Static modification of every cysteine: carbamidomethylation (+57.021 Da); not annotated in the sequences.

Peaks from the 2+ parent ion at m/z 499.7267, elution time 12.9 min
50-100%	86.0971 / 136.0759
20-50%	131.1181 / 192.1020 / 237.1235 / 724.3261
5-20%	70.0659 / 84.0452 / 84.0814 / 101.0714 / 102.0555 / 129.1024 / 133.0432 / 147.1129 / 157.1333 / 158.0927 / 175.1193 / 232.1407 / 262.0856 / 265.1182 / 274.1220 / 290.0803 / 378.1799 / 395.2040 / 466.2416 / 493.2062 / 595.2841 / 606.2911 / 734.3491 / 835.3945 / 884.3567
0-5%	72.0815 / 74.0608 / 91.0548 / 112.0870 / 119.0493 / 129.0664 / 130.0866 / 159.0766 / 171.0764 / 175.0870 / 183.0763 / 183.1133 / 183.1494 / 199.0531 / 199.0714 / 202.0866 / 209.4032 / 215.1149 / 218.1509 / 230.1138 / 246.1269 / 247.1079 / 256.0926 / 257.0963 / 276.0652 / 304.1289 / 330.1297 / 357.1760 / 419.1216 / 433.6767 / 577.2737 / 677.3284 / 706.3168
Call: YTGALDCAK 0.90
Molecular formula: C42H67N11O15S
Precursor error: -15.0 ppm
Share of listed intensity explained: 54%
Cleavages seen: 8 of 8
Assigned peaks:
147.1129,y1
218.1509,y2
378.1799,y3
493.2062,y4
247.1079,y4++
606.2911,y5
677.3284,y6
734.3491,y7
835.3945,y8
265.1182,b2
129.1024,y1-H2O
130.0866,y1-NH3
304.1289,b3-H2O
237.1235,a2
101.0714,int(GA-CO)
129.0664,int(GA)
159.0766,int(TG)
230.1138,int(TGA)
276.0652,int(DC)
357.1760,int(GALD)
74.0608,immonium T
84.0814,immonium K-NH3
86.0971,immonium L/I
133.0432,immonium C(cam)
136.0759,immonium Y
Probably co-isolated: ICEEAYGR (2+), giving y1 175.1193, y2 232.1407, b2 274.1220, y3 395.2040, y4 466.2416, y5 595.2841, y6 724.3261, y7 884.3567

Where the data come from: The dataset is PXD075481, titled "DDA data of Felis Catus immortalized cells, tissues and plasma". Species of origin: Felis catus. Resource study building a PeptideAtlas of the domestic cat proteome from immortalized feline cell lines, several tissues and serum using DDA proteomics. Tissues come from a single healthy cat, acquired as technical replicate runs; the aim is identification coverage, not comparison between groups. Conditions of this sample: material: brain tissue; health: healthy. For digestion, trypsin was used. Spectra from Q Exactive HF, fragmentation method HCD.